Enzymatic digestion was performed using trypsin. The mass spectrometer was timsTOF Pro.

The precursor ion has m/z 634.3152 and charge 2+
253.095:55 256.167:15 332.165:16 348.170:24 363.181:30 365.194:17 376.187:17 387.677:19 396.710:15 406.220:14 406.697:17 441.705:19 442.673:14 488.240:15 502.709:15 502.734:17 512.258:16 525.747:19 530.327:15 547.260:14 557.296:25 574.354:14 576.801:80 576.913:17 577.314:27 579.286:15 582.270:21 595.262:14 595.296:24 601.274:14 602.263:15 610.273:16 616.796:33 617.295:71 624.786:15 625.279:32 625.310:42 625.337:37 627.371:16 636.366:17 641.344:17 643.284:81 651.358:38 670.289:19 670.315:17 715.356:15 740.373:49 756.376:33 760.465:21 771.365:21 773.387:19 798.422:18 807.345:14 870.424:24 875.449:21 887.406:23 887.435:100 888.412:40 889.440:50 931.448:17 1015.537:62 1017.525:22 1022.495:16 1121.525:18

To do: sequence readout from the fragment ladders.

In neutral form, the 2+ precursor at m/z 634.3152 has a mass of 1266.616 Da.

Here is the y series, read from the C-terminus and starting from water plus a proton (19.018):
y? 512.258: +493.240 = an unassigned stretch
y? 625.337: +113.079 = L/I
y? 740.373: +115.036 = D
y? 887.435: +147.062 = F
y? 1015.537: +128.102 = K
What is left from the last y ion to MH+: 252.09 = tentatively D + H, order unknown

Stepping through the b ions from the N-terminus, beginning from a proton (1.007):
b2 253.095: +252.088 = tentatively D + H, order unknown
b? 643.284: +390.189 = an unassigned stretch
b? 756.376: +113.092 = L/I
b? 887.406: +131.030 = M
b? 1121.525: +234.119 = tentatively A + Y, or F + S, or H + P, order unknown
Delta mass, final b ion to full peptide (MH+ minus water): 128.09 = K

These steps get as far as {252.088}KFDLM{234.119}K, leaving the gaps open. Mass does not tell L from I, so L stands for either.

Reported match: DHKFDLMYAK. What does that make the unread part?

252.088: DH, 252.086 by calculation
234.119: YA, 234.100 by calculation
The whole peptide comes to 1266.607 Da, against 1266.616 measured.

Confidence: confident, 99%
Matched peaks: 512.258: y(4); 625.337: y(5); 740.373: y(6); 887.435: y(7); 1015.537: y(8); 576.801: y(9)²⁺; 253.095: b(2); 643.284: b(5); 756.376: b(6); 887.406: b(7); 525.747: b(8)²⁺; 1121.525: b(9); 870.424: y(7)-NH3; 363.181: b(3)-H2O; 625.279: b(5)-H2O; 625.310: precursor-H2O²⁺; 376.187: int. FDL